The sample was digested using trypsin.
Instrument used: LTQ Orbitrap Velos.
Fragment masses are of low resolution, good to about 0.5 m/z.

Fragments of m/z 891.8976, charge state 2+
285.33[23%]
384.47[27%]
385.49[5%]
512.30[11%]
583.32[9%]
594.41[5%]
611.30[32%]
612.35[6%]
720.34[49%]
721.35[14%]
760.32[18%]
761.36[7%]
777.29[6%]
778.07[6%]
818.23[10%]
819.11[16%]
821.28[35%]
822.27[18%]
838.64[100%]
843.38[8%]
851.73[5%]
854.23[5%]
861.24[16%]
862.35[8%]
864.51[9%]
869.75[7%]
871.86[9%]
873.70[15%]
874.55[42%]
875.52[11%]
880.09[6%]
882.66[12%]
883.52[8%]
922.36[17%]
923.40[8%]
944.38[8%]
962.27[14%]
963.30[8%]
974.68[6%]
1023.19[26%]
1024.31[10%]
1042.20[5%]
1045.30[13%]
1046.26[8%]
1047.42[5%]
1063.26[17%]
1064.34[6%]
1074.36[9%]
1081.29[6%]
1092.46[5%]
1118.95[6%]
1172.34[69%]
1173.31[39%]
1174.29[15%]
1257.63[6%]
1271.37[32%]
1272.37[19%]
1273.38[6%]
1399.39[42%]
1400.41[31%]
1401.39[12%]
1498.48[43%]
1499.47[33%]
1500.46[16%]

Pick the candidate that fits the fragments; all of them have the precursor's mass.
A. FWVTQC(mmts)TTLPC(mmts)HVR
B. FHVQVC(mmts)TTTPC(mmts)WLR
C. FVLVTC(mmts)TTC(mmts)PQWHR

Candidate B: FHVQVC(mmts)TTTPC(mmts)WLR.

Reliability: 0.99
Interpreted peaks:
mz,ion
512.30,b4 or y8^2
583.32,a5
594.41,b5-NH3
611.30,b5
612.35,b5 13C
720.34,y5
721.35,y5 13C
760.32,b6
761.36,b6 13C
818.23,y13^2
821.28,y6
822.27,y6 13C
843.38,b7-H2O
861.24,b7
862.35,b7 13C
882.66,parent-H2O^2
922.36,y7
923.40,y7 13C
944.38,b8-H2O
962.27,b8
963.30,b8 13C
1023.19,y8
1024.31,y8 13C
1045.30,b9-H2O
1063.26,b9
1064.34,b9 13C
1172.34,y9
1173.31,y9 13C
1271.37,y10
1272.37,y10 13C
1399.39,y11
1400.41,y11 13C
1498.48,y12
1499.47,y12 13C